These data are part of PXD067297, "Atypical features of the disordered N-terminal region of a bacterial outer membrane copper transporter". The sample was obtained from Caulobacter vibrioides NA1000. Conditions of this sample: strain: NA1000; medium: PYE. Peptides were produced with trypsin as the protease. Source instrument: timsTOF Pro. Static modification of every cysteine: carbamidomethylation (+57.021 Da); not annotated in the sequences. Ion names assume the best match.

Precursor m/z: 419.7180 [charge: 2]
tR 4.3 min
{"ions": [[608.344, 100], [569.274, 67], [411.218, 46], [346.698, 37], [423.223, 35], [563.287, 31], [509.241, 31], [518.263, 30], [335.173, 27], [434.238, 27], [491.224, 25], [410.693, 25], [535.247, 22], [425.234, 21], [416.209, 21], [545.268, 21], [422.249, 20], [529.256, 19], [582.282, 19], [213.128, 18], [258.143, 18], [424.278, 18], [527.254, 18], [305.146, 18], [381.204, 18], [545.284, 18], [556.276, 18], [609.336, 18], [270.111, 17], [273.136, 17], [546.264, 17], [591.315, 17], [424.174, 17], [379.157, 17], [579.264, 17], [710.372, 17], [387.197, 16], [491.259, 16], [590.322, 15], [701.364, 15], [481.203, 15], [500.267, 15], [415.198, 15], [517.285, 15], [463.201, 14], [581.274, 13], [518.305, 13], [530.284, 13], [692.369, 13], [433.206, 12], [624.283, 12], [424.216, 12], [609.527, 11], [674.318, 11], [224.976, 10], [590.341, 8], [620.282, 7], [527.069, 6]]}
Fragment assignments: 258.143 (y2-H2O), 270.111 (b3-H2O), 273.136 (b5-H2O^2), 416.209 (b4), 423.223 (y3), 434.238 (internal TGKF), 545.268 (b5-H2O), 546.264 (b5-NH3), 563.287 (b5), 590.322 (y5-H2O), 591.315 (y5-NH3), 608.344 (y5), 674.318 (b6-H2O), 692.369 (y6-NH3)
Putative peptide: ETGKFEK [more likely than not, 75%]